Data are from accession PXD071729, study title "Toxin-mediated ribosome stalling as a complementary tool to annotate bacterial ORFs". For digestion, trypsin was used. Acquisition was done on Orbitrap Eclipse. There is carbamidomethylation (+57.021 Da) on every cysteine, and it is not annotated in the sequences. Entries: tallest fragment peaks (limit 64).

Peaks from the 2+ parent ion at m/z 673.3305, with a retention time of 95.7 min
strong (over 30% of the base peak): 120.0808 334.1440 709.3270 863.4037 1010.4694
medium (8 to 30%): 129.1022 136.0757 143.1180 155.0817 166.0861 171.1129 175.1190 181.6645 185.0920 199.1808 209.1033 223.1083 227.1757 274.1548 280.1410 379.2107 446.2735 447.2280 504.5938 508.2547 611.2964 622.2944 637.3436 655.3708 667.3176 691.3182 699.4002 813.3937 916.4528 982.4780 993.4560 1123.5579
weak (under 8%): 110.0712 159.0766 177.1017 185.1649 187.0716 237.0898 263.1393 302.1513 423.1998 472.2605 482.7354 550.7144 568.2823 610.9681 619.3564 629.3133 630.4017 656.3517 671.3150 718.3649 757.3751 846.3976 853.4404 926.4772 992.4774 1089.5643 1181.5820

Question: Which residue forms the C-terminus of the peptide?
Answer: F, phenylalanine.

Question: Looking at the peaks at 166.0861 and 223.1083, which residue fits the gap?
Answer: The spacing of 57.0222 matches glycine (G), whose residue mass is 57.0215.

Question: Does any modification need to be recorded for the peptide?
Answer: No, none.

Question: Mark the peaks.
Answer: y1 166.0861 | y2 223.1083 | y6 637.3436 | b2 209.1033 | b3 280.1410 | b4 379.2107 | b5 508.2547 | b6 622.2944 | b7 709.3270 | b9 863.4037 | b10 1010.4694 | b11 1123.5579 | b7-H2O 691.3182 | b9-H2O^2 423.1998 | b10-NH3 993.4560 | a10 982.4780 | int AV-CO 143.1180 | int PG 155.0817 | int AV 171.1129 | int SP 185.0920 | int PGF 302.1513 | Imm-H 110.0712 | Imm-F 120.0808

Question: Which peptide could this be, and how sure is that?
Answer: AHAVENSPGFLGF, probability 0.99

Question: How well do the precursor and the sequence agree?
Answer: The calculated m/z is 673.3304, so the error is +0.1 ppm.